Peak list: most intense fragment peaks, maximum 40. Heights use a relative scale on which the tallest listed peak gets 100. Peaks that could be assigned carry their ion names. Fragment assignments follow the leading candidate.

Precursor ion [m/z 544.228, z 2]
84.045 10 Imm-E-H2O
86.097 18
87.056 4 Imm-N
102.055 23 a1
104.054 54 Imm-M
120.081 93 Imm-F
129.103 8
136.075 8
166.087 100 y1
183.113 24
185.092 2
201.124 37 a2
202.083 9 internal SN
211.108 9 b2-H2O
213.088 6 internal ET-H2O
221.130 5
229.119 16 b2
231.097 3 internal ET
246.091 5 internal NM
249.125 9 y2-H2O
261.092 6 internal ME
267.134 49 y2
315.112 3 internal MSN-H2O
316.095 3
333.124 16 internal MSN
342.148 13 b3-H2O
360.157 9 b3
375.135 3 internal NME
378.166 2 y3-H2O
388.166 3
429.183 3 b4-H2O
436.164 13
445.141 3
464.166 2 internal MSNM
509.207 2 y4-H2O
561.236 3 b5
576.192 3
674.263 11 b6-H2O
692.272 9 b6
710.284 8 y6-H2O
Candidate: EVMSNMETF
Match probability: 99%
PTMs: none
Elemental formula: C45H70N10O17S2
Matched intensity: 85%
Backbone bonds with an ion: 6 of 8
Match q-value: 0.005
Protein: Transcription factor SOX-10 (SOX10, P56693)
Position in protein: 284-292
Organism: Homo sapiens

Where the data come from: Species: Homo sapiens. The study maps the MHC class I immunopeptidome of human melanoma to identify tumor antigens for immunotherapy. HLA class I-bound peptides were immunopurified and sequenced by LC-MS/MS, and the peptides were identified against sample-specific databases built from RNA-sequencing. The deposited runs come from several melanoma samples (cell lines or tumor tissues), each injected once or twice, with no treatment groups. The sample: extract: MHC class I immunoprecipitated peptides. These are peptides measured without any protease digest. Tandem mass spectra were obtained on orbitrap.